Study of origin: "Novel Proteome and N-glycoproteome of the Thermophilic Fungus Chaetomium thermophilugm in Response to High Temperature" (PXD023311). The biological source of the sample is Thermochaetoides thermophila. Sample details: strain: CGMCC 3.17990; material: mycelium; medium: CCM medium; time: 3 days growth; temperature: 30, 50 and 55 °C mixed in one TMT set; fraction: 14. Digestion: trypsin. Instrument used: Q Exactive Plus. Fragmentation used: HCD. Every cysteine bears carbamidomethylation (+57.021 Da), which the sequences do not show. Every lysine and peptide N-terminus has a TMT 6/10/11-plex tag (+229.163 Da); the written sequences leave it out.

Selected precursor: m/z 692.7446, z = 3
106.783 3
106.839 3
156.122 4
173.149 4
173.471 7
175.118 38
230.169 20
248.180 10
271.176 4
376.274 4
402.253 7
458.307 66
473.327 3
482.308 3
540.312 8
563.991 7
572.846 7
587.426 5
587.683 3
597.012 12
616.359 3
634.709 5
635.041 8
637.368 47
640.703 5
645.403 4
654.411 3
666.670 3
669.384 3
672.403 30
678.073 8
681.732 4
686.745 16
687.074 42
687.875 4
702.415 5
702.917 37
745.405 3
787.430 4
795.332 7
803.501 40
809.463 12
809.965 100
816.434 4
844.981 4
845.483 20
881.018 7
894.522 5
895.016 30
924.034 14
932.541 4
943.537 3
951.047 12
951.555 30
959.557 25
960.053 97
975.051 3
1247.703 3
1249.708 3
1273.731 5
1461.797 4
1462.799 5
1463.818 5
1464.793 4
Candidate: KTDEKDVDAVIR
Estimated confidence: 0.99
Modifications: only the fixed ones | Theoretical neutral mass: 2075.2195 Da | Explained intensity: 62% | Bond coverage: 9 of 11 | Organism: Chaetomium thermophilum | Neutral mass: 2075.212 Da | Order not fixed by the main ion series: T2-D3, V7-D8
Peak labels:
m/z 175.118: y1
m/z 230.169: tag ion
m/z 271.176: y2-NH3
m/z 402.253: b3 2+
m/z 458.307: y4
m/z 572.846: y8 2+
m/z 587.426: b1
m/z 637.368: y9 2+
m/z 645.403: b5 2+
m/z 672.403: y6
m/z 686.745: precursor-H2O 3+
m/z 687.074: precursor-NH3 3+
m/z 702.917: b6 2+
m/z 745.405: y11 2+
m/z 787.430: y7
m/z 803.501: b3
m/z 809.965: b8 2+
m/z 845.483: b9 2+
m/z 895.016: b10 2+
m/z 932.541: b4
m/z 951.555: b11 2+
m/z 1273.731: y9